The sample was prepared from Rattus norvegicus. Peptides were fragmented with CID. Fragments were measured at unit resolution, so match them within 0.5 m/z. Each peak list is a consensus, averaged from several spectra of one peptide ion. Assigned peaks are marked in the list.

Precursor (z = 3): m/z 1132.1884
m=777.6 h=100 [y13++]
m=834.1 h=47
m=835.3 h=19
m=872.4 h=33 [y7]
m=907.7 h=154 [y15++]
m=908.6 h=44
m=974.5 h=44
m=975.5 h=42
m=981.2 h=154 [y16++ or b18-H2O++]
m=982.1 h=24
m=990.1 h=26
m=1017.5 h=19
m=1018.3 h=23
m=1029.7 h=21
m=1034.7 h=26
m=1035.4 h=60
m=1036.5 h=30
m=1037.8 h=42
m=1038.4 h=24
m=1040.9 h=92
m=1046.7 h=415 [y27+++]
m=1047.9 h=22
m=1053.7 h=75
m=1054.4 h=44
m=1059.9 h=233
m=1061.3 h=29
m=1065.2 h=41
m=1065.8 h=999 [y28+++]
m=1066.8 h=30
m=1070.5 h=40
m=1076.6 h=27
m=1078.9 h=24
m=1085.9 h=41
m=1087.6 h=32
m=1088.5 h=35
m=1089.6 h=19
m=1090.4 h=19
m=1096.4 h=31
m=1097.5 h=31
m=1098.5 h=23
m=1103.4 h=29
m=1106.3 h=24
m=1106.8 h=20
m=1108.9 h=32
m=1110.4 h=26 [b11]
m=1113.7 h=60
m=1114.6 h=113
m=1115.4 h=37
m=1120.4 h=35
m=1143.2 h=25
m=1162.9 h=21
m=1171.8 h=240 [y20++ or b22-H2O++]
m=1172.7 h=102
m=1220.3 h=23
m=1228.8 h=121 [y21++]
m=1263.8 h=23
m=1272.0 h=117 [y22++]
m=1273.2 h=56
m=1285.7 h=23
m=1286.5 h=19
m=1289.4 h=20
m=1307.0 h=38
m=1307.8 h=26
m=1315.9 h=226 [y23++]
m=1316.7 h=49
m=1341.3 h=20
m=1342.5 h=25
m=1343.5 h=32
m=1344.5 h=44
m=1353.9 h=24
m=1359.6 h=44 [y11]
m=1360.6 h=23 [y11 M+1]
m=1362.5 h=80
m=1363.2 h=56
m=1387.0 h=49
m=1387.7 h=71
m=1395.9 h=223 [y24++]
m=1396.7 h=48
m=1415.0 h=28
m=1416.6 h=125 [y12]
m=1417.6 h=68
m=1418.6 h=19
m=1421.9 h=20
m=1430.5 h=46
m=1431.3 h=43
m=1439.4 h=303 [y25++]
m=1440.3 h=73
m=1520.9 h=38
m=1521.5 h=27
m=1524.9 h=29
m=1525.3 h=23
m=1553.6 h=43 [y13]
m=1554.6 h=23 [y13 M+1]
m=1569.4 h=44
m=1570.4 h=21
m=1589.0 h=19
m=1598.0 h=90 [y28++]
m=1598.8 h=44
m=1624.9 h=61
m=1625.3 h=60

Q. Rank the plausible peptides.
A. SLGPYSC[Carbamidomethyl]SSNGPNLFFIHGPNLYC[Carbamidomethyl]YSSIDK - confident

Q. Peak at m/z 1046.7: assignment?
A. That's y27+++ at m/z 1046.7, in other words the last 27 residues (PYSCSSNGPNLFFIHGPNLYCYSSIDK), charge 3+.

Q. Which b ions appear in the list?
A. b11.

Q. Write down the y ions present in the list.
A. y7, y11, y12, y13, y15, y21, y22, y23, y24, y25, y27 and y28.